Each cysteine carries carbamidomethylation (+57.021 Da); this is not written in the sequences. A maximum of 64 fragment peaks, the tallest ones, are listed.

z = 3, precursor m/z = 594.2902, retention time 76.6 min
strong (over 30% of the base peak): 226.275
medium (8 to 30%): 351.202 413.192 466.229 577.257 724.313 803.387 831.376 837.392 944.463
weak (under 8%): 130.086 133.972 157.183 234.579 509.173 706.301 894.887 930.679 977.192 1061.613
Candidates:
1) FQHPSYALLEEN(deam)GFK 0.90
PTMs: deamidation on N12
Calculated monoisotopic mass: 1779.8468 Da
Error: +1.1 ppm
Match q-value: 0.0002
Source protein: HTH La-type RNA-binding domain-containing protein (CHLRE_10g441200v5, A0A2K3DAI3)
Measured neutral mass: 1779.849 Da
Residues whose order the peaks leave open: F1-H3, P4-A7, G13-K15
Matched peaks:
y1-NH3 130.086
y3 351.202
b3 413.192
y4 466.229
y5-H2O 577.257
y6-H2O 706.301
y6 724.313
b7 831.376
y7 837.392
b8 944.463

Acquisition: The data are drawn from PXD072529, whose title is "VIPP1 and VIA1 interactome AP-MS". Species listed for the study: Synechocystis sp. PCC 6803 and Chlamydomonas reinhardtii. Sample details: extract: co-immunoprecipitation eluate, in-gel trypsin digest. The proteins were cleaved with trypsin. Fragmentation technique: HCD.